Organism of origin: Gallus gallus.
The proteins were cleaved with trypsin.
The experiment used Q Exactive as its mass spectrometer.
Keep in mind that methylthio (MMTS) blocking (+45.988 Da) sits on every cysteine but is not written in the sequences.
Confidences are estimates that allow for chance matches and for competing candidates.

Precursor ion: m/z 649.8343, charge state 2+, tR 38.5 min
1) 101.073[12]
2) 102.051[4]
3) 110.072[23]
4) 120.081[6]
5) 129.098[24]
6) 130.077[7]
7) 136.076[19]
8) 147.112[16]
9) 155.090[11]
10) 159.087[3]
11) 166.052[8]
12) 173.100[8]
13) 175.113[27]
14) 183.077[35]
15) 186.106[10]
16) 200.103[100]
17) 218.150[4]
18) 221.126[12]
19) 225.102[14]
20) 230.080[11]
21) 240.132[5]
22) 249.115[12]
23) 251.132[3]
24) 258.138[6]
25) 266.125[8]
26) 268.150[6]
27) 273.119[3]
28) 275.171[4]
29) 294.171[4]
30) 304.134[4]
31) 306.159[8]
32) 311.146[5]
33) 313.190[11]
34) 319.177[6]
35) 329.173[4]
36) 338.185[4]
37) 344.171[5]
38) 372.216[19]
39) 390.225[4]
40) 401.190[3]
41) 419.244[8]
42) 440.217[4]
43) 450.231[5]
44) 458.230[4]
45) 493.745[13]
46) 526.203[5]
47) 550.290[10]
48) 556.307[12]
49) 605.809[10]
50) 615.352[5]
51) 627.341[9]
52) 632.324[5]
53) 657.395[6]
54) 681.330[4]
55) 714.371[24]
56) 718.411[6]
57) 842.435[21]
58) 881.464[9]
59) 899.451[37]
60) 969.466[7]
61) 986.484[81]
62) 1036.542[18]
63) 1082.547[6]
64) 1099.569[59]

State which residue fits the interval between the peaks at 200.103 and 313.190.
The observed gap, 113.087, agrees with the residue mass of leucine or isoleucine (L/I), 113.084.

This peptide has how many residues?
Number of residues: 12.

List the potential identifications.
AQLSGQSAHLMR (confident, 99%)

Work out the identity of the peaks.
- b2, 200.103
- y9, 986.484
- y10, 1099.569
- y8, 899.451
- b2-NH3, 183.077
- y6, 714.371
- H immonium, 110.072
- y7, 842.435
- y9 2+, 493.745
- y4, 556.307
- Q immonium, 101.073
- b3, 313.190
- y10 2+, 550.290
- y11-NH3 2+, 605.809
- y5, 627.341
- y2, 306.159
- y3, 419.244
- y9-NH3, 969.466
- y10-NH3, 1082.547
- y8 2+, 450.231
- b5-NH3, 440.217
- int(SGQ), 273.119

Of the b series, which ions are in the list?
b2 and b3.